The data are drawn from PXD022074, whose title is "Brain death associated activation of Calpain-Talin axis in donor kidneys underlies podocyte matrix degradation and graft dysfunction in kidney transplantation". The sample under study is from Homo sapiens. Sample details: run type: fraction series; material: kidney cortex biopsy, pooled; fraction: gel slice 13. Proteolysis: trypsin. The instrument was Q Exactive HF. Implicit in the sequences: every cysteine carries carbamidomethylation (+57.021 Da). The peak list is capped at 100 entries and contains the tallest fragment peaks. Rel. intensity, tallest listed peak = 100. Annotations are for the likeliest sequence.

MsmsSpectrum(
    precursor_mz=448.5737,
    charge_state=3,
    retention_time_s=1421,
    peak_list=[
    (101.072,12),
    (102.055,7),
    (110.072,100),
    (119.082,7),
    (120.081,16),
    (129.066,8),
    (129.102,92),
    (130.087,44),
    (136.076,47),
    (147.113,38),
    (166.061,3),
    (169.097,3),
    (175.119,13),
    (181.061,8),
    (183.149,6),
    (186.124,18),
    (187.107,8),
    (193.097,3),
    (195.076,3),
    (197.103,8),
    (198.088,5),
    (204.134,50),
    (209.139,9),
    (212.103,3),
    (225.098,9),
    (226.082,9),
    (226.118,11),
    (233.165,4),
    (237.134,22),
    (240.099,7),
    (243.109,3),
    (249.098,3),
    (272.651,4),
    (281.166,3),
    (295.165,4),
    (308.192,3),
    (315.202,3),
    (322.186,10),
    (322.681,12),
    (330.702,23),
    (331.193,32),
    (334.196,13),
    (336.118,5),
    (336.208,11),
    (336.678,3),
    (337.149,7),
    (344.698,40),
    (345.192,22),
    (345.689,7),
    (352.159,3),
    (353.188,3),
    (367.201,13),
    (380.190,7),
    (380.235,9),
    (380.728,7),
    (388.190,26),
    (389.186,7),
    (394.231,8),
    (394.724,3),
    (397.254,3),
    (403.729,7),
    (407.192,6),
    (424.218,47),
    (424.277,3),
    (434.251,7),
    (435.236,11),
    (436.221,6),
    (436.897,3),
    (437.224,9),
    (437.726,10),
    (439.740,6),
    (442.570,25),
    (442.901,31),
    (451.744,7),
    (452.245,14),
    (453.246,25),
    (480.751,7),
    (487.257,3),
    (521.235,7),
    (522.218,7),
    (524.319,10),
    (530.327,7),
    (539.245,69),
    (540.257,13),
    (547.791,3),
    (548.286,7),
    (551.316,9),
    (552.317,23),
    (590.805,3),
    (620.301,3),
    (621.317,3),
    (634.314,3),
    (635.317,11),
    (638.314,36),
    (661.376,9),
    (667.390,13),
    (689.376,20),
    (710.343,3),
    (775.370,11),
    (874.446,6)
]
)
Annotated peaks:
147.113,y1
204.134,y2
367.201,y3
424.218,y4
539.245,y5
638.314,y6
775.370,y7
388.190,y7(2+)
874.446,y8
437.726,y8(2+)
487.257,y9(2+)
243.109,b2
129.102,y1-H2O
130.087,y1-NH3
186.124,y2-H2O
187.107,y2-NH3
407.192,y4-NH3
522.218,y5-NH3
225.098,b2-H2O
226.082,b2-NH3
353.188,b3-H2O
453.246,b4-NH3
552.317,b5-NH3
689.376,b6-NH3
344.698,b6-H2O(2+)
345.192,b6-NH3(2+)
394.231,b7-H2O(2+)
394.724,b7-NH3(2+)
451.744,b8-H2O(2+)
480.751,b9-NH3(2+)
101.072,a1
442.570,p-H2O(3+)
442.901,p-NH3(3+)
209.139,internal VH-CO
237.134,internal VH
336.118,internal N[Deamidated]GY
352.159,internal HVN[Deamidated]
110.072,H immonium
136.076,Y immonium
Candidate sequences:
1. QNKVVHVN[Deamidated]GYGK | 99%
Modified residues: deamidation on N8
Monoisotopic mass: 1342.6993 Da
Mass error: -0.1 ppm
Intensity explained: 67%
Bonds covered: 10 of 11
Source protein: Dihydrolipoyl dehydrogenase, mitochondrial (DLD, P09622)